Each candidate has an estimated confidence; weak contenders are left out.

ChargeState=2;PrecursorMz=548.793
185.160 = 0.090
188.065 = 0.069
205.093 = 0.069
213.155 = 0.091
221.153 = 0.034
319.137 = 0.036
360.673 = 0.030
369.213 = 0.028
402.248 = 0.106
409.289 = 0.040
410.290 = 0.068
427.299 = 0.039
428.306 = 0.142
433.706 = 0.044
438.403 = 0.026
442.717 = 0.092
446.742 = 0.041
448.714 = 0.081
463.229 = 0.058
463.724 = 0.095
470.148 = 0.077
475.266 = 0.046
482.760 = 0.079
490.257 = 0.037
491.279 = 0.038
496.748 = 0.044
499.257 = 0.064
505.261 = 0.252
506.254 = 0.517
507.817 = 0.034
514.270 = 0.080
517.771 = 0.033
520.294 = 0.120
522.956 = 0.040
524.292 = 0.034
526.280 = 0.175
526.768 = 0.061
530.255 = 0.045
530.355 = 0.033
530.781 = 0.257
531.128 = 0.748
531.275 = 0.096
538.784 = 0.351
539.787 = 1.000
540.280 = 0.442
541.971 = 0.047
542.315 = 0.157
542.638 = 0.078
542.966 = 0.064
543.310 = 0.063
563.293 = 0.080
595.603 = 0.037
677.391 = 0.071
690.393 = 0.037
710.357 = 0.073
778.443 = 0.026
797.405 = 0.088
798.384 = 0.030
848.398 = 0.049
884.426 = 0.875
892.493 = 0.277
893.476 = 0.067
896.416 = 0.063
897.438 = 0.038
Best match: VLSSFRTTW, 99%
PTMs: none; Monoisotopic mass: 1095.5713 Da; Share of listed intensity explained: 39%; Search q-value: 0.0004; Neutral mass: 1095.571 Da; Stretches of unproven order: none
Peak labels: 369.21 is b4-H2O | 433.71 is y7-H2O++ | 442.72 is y7++ | 446.74 is b8++ | 490.26 is y8-H2O++ | 499.26 is y8++ | 539.79 is precursor-H2O++ | 540.28 is precursor-NH3++ | 563.29 is y4 | 690.39 is b6 | 710.36 is y5 | 797.41 is y6 | 884.43 is y7 | 892.49 is b8

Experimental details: Organism: Homo sapiens. Cell lysis, HLA class I capture with W6/32 or HLA-DR capture with L243 on Protein A Sepharose, acetic acid elution, MWCO filtration, C18 StageTip desalting; nanoLC-MS/MS on in-house C18 columns, Orbitrap Elite (patients) or Fusion Lumos (cell lines). Sample conditions: material: peripheral blood mononuclear cells; clinical group: acute myeloid leukemia; extract: HLA-bound peptides (immunoprecipitation). Proteolytic digestion was not part of the sample preparation. Precursor fragmentation: CID.